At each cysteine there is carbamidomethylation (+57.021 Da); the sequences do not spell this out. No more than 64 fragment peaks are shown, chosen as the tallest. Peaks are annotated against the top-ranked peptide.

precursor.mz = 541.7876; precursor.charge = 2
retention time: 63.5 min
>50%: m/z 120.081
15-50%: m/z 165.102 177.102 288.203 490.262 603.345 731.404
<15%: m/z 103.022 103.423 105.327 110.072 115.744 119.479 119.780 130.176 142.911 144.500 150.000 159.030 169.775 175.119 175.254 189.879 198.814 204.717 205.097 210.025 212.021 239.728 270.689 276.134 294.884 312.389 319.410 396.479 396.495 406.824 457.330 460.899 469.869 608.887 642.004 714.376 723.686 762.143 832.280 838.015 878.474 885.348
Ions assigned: 175.119 = y1, 288.203 = y2, 490.262 = y4, 603.345 = y5, 731.404 = y6, 878.474 = y7, 205.097 = b2, 714.376 = y6-NH3, 177.102 = a2, 276.134 = internal-FQ, 120.081 = imm. F
Candidate peptides:
#1 GFFQISDLR (0.99)
PTMs: none | Calculated monoisotopic mass: 1081.5556 Da | Taxon: Homo sapiens | Observed mass: 1081.561 Da

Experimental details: The sample comes from Homo sapiens. Recorded for this sample: strain: U2OS; material: cells; method: Q Exactive HF; fraction: F4. The sample was digested using trypsin. The peptide ions were fragmented by HCD.